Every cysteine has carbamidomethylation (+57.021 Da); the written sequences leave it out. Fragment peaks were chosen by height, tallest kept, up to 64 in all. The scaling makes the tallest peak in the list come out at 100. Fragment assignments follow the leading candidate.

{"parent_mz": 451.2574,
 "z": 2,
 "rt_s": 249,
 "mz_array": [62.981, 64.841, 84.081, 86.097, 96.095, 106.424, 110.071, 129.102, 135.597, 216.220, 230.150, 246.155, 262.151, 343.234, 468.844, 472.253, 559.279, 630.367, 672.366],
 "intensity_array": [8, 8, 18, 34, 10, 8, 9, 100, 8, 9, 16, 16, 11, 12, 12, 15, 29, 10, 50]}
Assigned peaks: 84.081: imm(K-NH3), 86.097: imm(L/I), 230.150: b2, 246.155: y2, 343.234: b3, 472.253: y4, 559.279: y5, 672.366: y6
Proposed peptide: TKISPEAR
Confidence in the match: almost certain
Elemental formula: C38H68N12O13 | Calculated mass: 900.5029 Da | Intensity explained: 50% | Backbone bonds with an ion: 4 of 7 | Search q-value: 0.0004 | Taxon: Aspergillus brasiliensis | Neutral mass: 900.500 Da

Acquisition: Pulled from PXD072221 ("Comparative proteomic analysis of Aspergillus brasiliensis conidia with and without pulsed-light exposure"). Species of origin: Aspergillus brasiliensis CBS 101740. The sample: strain: CBS 101740; material: conidia; treatment: untreated control; dose: 0 J/cm2. Proteolytic enzyme: trypsin. MS used: Q Exactive HF.